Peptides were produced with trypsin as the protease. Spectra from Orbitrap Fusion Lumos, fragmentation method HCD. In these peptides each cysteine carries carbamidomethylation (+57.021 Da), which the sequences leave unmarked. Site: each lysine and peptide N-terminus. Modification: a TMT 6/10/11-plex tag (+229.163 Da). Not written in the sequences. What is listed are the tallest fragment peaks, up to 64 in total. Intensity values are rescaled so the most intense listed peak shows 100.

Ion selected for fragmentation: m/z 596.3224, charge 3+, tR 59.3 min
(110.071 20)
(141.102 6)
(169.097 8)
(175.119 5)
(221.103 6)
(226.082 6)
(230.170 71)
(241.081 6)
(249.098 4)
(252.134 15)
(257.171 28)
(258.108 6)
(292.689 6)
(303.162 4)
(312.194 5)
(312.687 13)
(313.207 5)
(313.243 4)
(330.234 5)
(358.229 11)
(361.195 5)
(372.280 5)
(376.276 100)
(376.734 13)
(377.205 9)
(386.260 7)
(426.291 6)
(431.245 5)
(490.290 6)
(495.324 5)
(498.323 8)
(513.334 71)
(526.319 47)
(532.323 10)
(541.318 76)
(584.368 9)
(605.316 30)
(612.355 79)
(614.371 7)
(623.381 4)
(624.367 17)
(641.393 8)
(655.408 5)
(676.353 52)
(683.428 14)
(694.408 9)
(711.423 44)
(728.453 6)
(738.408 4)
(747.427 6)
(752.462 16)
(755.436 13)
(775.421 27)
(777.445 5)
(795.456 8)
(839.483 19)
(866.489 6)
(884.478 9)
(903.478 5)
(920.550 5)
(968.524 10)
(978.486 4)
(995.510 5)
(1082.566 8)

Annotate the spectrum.
mz,ion
110.071,imm H
230.170,cleaved tag
257.171,y(2)^2
258.108,int. QE
312.687,y(3)-17^2
376.276,y(1)
377.205,b(1)
426.291,b(2)-64
490.290,b(2)
495.324,y(2)-18
513.334,y(2)
541.318,b(3)-64
605.316,b(3)
612.355,b(4)-64
623.381,y(3)-18
624.367,y(3)-17
641.393,y(3)
676.353,b(4)
711.423,b(5)-64
738.408,y(4)-17
747.427,a(5)
755.436,y(4)
775.421,b(5)
839.483,b(6)-64
884.478,y(5)
903.478,b(6)
968.524,b(7)-64
995.510,y(6)-17
1082.566,b(8)-64

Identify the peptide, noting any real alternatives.
M[Oxidation]LDAVQENQHK
ID confidence: 99%

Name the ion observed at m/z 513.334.
The signal at m/z 513.334 is annotated y(2): the last 2 residues (HK), charge 1+.

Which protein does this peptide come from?
Serum deprivation-response protein (A0A8D0IRC1), residues 68 to 78 (other genes whose proteins hold it: 2).

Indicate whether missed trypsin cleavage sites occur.
It has none.

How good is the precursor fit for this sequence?
Computed m/z 596.3222, giving +0.3 ppm error.